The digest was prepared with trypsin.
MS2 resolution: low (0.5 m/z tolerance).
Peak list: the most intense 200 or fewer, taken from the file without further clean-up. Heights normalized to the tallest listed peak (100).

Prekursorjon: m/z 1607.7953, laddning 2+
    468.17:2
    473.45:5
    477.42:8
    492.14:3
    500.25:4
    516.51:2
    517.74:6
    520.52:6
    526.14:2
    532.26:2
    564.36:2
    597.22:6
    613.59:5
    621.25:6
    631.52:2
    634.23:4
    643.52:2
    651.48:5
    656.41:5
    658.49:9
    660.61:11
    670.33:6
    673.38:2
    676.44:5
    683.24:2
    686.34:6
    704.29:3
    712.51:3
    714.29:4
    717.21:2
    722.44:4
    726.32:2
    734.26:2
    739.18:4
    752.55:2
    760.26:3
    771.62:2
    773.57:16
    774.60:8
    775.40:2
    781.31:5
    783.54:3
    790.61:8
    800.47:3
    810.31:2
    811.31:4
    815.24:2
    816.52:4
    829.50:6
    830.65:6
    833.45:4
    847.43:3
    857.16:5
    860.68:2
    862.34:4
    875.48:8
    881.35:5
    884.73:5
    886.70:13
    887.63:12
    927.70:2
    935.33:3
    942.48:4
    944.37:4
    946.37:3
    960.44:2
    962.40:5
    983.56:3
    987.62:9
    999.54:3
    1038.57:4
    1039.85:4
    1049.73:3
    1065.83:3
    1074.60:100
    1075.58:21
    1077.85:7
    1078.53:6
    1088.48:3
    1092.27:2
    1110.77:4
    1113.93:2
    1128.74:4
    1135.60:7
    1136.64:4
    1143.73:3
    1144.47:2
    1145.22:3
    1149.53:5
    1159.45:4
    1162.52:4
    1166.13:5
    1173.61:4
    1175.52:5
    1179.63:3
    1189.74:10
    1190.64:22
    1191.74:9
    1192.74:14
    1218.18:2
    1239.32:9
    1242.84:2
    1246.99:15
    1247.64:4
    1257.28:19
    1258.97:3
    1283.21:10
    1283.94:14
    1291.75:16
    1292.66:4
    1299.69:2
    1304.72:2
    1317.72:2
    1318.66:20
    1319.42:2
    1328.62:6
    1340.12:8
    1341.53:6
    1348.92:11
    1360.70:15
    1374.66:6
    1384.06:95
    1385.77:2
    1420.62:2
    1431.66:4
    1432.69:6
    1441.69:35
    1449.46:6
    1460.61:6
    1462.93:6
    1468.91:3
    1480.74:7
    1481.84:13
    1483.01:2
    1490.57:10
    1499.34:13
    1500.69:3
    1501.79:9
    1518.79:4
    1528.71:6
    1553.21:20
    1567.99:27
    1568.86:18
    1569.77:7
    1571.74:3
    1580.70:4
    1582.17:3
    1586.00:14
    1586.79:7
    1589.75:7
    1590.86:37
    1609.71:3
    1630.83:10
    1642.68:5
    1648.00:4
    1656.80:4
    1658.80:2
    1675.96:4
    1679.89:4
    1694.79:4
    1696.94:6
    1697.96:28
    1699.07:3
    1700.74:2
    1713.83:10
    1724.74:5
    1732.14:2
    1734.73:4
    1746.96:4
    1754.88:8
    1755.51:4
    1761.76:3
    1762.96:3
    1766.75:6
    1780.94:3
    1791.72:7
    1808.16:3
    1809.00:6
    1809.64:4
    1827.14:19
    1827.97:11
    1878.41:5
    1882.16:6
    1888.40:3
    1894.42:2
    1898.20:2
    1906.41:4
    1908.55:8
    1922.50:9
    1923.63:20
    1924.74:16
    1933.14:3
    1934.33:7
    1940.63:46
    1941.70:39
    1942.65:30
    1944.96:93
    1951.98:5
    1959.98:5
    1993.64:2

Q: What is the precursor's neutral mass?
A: Computed: 3213.576 Da. Method: (m/z − 1.00728) × 2.

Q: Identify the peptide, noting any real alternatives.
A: AFDDAIAELDTLNEESYKDSTLIMQLLR [firm, 99%]

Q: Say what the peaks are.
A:
y9	1074.60
y24++	1384.06
y25++	1441.69
y13	1567.99
y9 isotope	1075.58
y13 isotope	1568.86
y22++	1291.75
y6	773.57
y7	886.70
y5	660.61
y10	1189.74
b15-NH3	1630.83
y8	987.62
b14-NH3	1501.79
y6 isotope	774.60
y15-NH3	1809.00
b7-H2O	686.34
y12-H2O	1462.93
y14	1696.94
a7	676.44
b16	1734.73
b11	1162.52
b14	1518.79
b8	833.45
b14-H2O	1500.69
b7	704.29